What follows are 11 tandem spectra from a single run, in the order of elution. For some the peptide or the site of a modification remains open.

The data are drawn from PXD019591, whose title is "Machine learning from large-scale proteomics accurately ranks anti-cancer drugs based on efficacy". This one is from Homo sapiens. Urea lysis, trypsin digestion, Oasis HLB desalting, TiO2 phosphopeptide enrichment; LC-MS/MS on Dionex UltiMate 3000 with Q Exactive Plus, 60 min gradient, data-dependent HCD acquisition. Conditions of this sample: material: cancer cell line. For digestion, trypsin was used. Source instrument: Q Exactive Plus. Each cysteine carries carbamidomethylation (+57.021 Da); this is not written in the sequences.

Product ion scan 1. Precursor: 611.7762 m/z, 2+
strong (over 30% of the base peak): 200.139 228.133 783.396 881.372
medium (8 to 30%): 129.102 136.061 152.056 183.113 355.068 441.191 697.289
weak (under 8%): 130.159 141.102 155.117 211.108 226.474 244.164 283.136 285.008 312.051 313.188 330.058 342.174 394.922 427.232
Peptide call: NINPSTANS[Phospho]PK
Reliability: 98%
Organism: Homo sapiens
Peak assignments: {"129.102": "y1-H2O", "200.139": "a2", "211.108": "b2-NH3", "228.133": "b2", "244.164": "y2", "313.188": "y3-H3PO4", "342.174": "b3", "427.232": "y4-H3PO4", "441.191": "y8(2+)", "697.289": "y6", "783.396": "y8-H3PO4", "881.372": "y8"}

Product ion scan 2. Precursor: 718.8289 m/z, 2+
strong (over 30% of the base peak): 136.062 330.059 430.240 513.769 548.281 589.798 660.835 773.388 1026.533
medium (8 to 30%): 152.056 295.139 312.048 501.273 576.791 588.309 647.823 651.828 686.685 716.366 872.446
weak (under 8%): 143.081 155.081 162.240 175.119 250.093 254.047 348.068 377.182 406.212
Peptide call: AATS[Phospho]PGVGQSAPGTR
Reliability: 95%
Organism: Homo sapiens
Peak assignments: {"143.081": "b2", "155.081": "internal PG", "175.119": "y1", "430.240": "y4", "501.273": "y5", "513.769": "y11(2+)", "548.281": "y12-H3PO4(2+)", "588.309": "y6", "716.366": "y7", "773.388": "y8", "1026.533": "y11"}

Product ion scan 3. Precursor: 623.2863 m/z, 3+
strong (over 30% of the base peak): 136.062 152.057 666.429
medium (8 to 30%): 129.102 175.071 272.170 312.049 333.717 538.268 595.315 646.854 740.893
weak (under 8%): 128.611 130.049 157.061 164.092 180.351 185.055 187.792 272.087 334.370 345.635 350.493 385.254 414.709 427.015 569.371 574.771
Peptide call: DSSSTDS[Phospho]ANEKPALIPR
Reliability: 75%
Other candidates: DSSS[Phospho]TDSANEKPALIPR (5%)
Peak assignments, assuming the first: {"175.071": "a2", "185.055": "b2-H2O", "272.087": "b3-H2O", "272.170": "y2", "333.717": "y6(2+)", "385.254": "y3", "569.371": "y5", "646.854": "y12-H3PO4(2+)", "666.429": "y6", "740.893": "y14-H3PO4(2+)"}

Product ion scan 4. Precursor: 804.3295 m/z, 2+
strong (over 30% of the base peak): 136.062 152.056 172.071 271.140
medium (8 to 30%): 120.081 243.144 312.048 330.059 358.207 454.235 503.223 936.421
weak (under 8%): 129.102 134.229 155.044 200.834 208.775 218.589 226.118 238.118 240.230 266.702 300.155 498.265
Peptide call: GNVFSS[Phospho]PTAAGT[Phospho]PNK
Reliability: 75%
Other candidates: GNVFS[Phospho]SPTAAGT[Phospho]PNK (10%)
Organism: Homo sapiens
Peak assignments, assuming the first: {"120.081": "immonium F", "129.102": "y1-H2O", "155.044": "b2-NH3", "172.071": "b2", "243.144": "a3", "271.140": "b3", "358.207": "y3", "498.265": "y5-H3PO4", "503.223": "y10-H3PO4(2+)", "936.421": "y9"}

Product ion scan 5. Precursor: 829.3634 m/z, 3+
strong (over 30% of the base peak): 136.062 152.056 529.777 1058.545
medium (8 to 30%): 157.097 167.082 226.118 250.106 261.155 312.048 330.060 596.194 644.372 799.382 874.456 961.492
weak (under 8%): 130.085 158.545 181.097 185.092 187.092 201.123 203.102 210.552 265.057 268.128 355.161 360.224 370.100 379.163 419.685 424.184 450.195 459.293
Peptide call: TTS[Phospho]PEPQES[Phospho]PTLPSTEGQVVNK
Reliability: 60%
Other candidates: TT[Phospho]SPEPQES[Phospho]PTLPSTEGQVVNK (10%); T[Phospho]TSPEPQES[Phospho]PTLPSTEGQVVNK (5%); TTS[Phospho]PEPQESPT[Phospho]LPSTEGQVVNK (5%)
Organism: Homo sapiens
Peak assignments, assuming the first: {"130.085": "y1-NH3", "185.092": "b2-H2O", "203.102": "b2", "226.118": "internal PQ", "261.155": "y2", "265.057": "internal S[Phospho]P", "355.161": "internal EPQ", "360.224": "y3", "370.100": "b3", "459.293": "y4", "529.777": "y10(2+)", "596.194": "b5", "644.372": "y6", "874.456": "y8", "961.492": "y9", "1058.545": "y10"}

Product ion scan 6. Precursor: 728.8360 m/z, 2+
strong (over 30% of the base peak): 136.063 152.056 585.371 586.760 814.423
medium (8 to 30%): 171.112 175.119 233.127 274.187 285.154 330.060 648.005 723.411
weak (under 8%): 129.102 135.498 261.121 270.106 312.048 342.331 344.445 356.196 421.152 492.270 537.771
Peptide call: LGNPYCS[Phospho]PTLVR
Reliability: 99%
Organism: Homo sapiens
Peak assignments: {"171.112": "b2", "175.119": "y1", "274.187": "y2", "285.154": "b3", "421.152": "internal PYC", "537.771": "y9-H3PO4(2+)", "585.371": "y5", "586.760": "y9(2+)", "814.423": "y7-H3PO4"}

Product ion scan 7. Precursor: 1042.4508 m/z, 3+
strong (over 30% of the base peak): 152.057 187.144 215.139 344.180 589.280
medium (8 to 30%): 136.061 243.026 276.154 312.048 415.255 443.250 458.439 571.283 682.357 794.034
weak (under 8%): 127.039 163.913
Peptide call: unidentified

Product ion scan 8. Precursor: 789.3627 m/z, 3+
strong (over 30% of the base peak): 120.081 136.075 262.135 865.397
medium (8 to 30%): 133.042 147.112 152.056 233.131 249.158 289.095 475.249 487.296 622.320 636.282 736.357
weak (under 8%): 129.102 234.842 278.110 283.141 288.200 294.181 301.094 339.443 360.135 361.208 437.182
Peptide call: YLCAGAVDFYNNLENFNVDK
Reliability: 90%
Organism: Homo sapiens
Peak assignments: {"120.081": "immonium F", "129.102": "y1-H2O", "133.042": "immonium C(cam)", "136.075": "immonium Y", "147.112": "y1", "249.158": "a2", "262.135": "y2", "278.110": "internal YN", "289.095": "internal CAG", "360.135": "internal CAGA", "361.208": "y3", "437.182": "b3", "475.249": "y4", "622.320": "y5", "636.282": "b6", "736.357": "y6", "865.397": "y7"}

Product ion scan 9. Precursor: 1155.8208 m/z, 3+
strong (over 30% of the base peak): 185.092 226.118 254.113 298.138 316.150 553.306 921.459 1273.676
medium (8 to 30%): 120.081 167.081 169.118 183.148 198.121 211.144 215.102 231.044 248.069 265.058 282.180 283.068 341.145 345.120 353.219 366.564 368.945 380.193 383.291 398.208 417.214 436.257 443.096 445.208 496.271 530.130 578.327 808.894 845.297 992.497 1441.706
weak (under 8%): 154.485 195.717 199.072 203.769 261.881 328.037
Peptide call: VDTFPQPLAAPQCHTLLAPEMEDNEMSCS[Phospho]P
Reliability: 60%
Peak assignments: {"120.081": "immonium F", "185.092": "y2-H3PO4", "215.102": "b2", "265.058": "y2-H2O", "282.180": "internal PLA", "283.068": "y2", "298.138": "b3-H2O", "316.150": "b3", "345.120": "y3-H3PO4", "353.219": "internal PLAA", "436.257": "internal PQPL", "443.096": "y3", "445.208": "b4-H2O", "530.130": "y4", "578.327": "internal PQPLAA"}

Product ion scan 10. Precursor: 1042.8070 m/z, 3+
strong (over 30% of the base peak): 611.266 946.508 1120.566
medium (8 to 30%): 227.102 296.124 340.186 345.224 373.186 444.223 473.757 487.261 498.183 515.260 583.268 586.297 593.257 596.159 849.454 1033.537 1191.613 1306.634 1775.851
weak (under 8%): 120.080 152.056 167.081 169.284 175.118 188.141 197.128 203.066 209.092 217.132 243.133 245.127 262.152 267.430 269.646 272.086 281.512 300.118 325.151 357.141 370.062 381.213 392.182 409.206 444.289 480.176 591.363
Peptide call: SDS[Phospho]PEIPFQAAAGPSDGLDASSPGNSFVGLR
Reliability: 98%
Organism: Homo sapiens
Peak assignments: {"120.080": "immonium F", "175.118": "y1", "203.066": "b2", "209.092": "internal PE-H2O", "217.132": "internal PF-CO", "227.102": "internal PE", "243.133": "internal EI", "245.127": "internal PF", "272.086": "b3-H3PO4", "300.118": "internal PSD", "340.186": "internal PEI", "345.224": "y3", "357.141": "internal GPSD", "370.062": "b3", "373.186": "internal PFQ", "444.223": "internal PFQA", "444.289": "y4", "473.757": "y9(2+)", "498.183": "b5-H3PO4", "515.260": "internal PFQAA", "586.297": "internal PFQAAA", "591.363": "y5", "596.159": "b5", "611.266": "b6-H3PO4", "849.454": "y8", "946.508": "y9", "1033.537": "y10", "1120.566": "y11", "1191.613": "y12", "1306.634": "y13", "1775.851": "y18"}

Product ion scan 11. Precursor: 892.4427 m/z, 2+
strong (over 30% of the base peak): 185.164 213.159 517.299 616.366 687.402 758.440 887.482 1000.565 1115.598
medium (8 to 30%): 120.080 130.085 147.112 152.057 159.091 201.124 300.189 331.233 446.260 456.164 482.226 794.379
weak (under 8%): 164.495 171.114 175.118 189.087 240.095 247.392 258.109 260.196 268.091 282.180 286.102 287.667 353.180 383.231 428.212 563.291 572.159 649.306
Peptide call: VLSTS[Phospho]TDLEAAVADALK
Reliability: 40%
Other candidates: VLST[Phospho]STDLEAAVADALK (30%); VLS[Phospho]TSTDLEAAVADALK (20%)
Organism: Homo sapiens
Peak assignments, assuming the first: {"130.085": "y1-NH3", "147.112": "y1", "171.114": "internal AV", "185.164": "a2", "189.087": "internal ST", "201.124": "internal LS", "213.159": "b2", "258.109": "internal ADA", "260.196": "y2", "282.180": "b3-H2O", "300.189": "b3", "331.233": "y3", "383.231": "b4-H2O", "446.260": "y4", "517.299": "y5", "616.366": "y6", "687.402": "y7", "758.440": "y8", "887.482": "y9", "1000.565": "y10", "1115.598": "y11"}